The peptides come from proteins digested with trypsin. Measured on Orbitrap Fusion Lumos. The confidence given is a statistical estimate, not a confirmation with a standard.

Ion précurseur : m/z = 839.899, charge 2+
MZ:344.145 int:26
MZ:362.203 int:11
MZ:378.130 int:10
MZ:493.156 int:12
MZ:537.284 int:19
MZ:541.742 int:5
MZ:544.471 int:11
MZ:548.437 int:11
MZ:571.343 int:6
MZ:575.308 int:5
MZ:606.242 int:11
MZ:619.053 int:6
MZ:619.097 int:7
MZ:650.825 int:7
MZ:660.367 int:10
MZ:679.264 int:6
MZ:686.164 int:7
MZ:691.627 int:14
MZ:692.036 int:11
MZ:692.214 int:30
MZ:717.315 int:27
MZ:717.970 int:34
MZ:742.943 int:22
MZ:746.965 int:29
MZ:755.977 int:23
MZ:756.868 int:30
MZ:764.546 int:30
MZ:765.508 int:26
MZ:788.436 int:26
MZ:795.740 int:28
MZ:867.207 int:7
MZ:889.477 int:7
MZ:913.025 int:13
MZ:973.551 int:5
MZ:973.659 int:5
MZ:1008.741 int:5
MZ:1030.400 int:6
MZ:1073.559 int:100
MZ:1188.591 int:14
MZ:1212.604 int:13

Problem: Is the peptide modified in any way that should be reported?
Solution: No reportable modification.

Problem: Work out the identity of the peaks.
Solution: y3+ (362.203), y6+ (660.367), y7+ (788.436), y8+ (889.477), y10+ (1073.559), y10++ (537.284), y11+ (1188.591), b3+ (344.145), b5+ (606.242), internal DDF (378.130), internal DDFD (493.156)

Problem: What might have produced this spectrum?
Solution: LDDFDPSTQGQITNK
Confidence in the match: very strong
Other candidates: none found